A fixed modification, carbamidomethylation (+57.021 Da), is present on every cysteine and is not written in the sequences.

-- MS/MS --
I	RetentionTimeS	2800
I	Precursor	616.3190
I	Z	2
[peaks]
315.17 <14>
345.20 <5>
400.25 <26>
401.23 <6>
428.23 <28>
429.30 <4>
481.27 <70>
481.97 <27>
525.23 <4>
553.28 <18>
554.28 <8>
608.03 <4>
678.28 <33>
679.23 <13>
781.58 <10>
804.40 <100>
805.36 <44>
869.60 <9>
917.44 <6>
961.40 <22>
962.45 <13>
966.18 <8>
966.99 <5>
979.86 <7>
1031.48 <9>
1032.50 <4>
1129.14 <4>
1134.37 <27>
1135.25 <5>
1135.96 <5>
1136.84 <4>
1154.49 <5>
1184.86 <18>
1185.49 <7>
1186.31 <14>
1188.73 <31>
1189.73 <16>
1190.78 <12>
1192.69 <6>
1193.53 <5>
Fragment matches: y6 804.40, y7 +I 917.44, y8 +N 1031.48, b3 +ISN 315.17, b4 +I 428.23, b5 +P 525.23, y5-H2O^2+ 345.20, a4 400.25, b4 13C 429.30, y6 13C 805.36, y8 13C 1032.50
Proposed peptide: ISNIPDEYFK[Label:13C(6)]
Probability: 70%

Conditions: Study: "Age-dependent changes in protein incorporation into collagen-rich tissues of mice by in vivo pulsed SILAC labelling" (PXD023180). organism=Mus musculus. The enzyme used for digestion was trypsin. Method used for fragmentation: CID. Fragment m/z values are accurate only to about 0.5.